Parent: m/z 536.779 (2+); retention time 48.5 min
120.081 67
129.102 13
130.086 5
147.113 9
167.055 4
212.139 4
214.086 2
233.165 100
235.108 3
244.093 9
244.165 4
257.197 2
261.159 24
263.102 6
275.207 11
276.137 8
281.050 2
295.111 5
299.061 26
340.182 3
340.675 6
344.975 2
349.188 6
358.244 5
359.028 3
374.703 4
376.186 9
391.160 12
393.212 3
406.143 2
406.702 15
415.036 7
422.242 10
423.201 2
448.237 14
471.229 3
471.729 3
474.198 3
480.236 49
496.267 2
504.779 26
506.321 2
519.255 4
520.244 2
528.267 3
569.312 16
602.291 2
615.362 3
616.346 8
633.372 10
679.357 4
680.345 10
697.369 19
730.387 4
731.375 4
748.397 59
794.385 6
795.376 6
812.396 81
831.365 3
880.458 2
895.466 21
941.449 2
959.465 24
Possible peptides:
- LFDQFM(ox)KK (confidence 99%)
Formula: C50H77N11O13S
Explained intensity: 86%
Precursor neutral mass: 1071.543 Da
Fragment ions: [(120.081, "immonium F"), (129.102, "y1-H2O+"), (130.086, "y1-NH3+"), (147.113, "y1+"), (233.165, "a2+"), (235.108, "int(FD-CO)"), (244.093, "int(DQ)"), (257.197, "y2-H2O+"), (261.159, "b2+"), (263.102, "int(FD)"), (275.207, "y2+"), (276.137, "int(M(ox)K)"), (295.111, "int(FM(ox))"), (340.675, "y5-NH3++"), (349.188, "y5++"), (358.244, "y3-CH4SO+"), (374.703, "y6-CH4SO++"), (376.186, "b3+"), (391.160, "int(FDQ)"), (406.702, "y6++"), (422.242, "y3+"), (448.237, "y7-CH4SO++"), (471.229, "y7-H2O++"), (471.729, "y7-H2O++ 13C"), (480.236, "y7++"), (504.779, "p-CH4SO++"), (528.267, "p-NH3++"), (569.312, "y4+"), (633.372, "y5-CH4SO+"), (680.345, "y5-NH3+"), (697.369, "y5+"), (748.397, "y6-CH4SO+"), (794.385, "y6-H2O+"), (795.376, "y6-NH3+"), (812.396, "y6+"), (895.466, "y7-CH4SO+"), (941.449, "y7-H2O+"), (959.465, "y7+")]

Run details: Biological source: Homo sapiens. Acquired with HCD fragmentation.